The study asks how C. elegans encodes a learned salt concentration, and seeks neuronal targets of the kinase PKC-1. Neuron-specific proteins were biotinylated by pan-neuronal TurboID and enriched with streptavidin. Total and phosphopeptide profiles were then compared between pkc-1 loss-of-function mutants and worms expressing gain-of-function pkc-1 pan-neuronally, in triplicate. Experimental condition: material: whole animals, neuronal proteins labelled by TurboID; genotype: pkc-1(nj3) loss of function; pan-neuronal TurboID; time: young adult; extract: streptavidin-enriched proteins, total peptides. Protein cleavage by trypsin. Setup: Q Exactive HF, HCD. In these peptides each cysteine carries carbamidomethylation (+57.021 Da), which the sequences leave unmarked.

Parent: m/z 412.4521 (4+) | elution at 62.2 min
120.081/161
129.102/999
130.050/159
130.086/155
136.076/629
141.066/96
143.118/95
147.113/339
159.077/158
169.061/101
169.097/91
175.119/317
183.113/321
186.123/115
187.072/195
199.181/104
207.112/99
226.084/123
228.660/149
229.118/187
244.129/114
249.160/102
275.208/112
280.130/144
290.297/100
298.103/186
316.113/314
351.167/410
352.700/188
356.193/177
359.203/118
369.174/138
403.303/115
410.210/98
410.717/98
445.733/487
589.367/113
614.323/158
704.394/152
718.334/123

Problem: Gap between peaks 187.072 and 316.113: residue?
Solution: Between the peaks lies a gap of 129.041, matching glutamate (E), for which the residue mass is 129.043.

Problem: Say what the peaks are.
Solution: 147.113 y1, 275.208 y2, 403.303 y3, 589.367 y5, 704.394 y6, 352.700 y6++, 410.210 y7++, 445.733 y8++, 187.072 b2, 316.113 b3, 129.102 y1-H2O, 130.086 y1-NH3, 169.061 b2-H2O, 298.103 b3-H2O, 159.077 a2

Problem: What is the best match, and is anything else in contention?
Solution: EGEVENVADDADKKK
Assignment confidence: very strong
Other candidates: nothing close

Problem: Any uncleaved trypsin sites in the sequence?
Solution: 2 missed: after K13 and K14.

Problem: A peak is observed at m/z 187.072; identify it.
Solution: The ion at m/z 187.072 is b2, corresponding to the first 2 residues (EG), charge 1+.